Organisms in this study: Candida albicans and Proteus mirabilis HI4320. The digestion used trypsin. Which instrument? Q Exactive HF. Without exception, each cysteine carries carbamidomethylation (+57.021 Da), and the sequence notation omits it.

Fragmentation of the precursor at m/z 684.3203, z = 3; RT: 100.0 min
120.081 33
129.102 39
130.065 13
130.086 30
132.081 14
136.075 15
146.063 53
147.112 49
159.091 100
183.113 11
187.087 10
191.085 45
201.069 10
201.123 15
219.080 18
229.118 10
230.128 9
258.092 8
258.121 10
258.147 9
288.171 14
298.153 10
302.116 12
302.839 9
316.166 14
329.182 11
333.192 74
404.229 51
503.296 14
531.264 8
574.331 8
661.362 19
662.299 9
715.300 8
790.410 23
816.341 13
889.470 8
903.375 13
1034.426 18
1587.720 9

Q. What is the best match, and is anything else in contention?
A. MSTWRPCDQVESAVAWK
Chance of being right: 99%
Also possible: none close

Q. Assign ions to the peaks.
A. 147.112: y1; 333.192: y2; 404.229: y3; 503.296: y4; 574.331: y5; 661.362: y6; 790.410: y7; 889.470: y8; 219.080: b2; 662.299: b5; 1034.426: b8; 129.102: y1-H2O; 130.086: y1-NH3; 316.166: y2-NH3; 201.069: b2-H2O; 302.116: b3-H2O; 191.085: a2; 201.123: VE-CO internal; 229.118: VE internal; 230.128: AW-CO internal; 258.092: PC internal; 258.121: AW internal; 329.182: SAVA internal; 531.264: STWR internal; 159.091: imm. W

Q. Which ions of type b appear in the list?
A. b2, b5 and b8.

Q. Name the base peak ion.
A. The ion at m/z 159.091 is imm. W, corresponding to the immonium ion of tryptophan.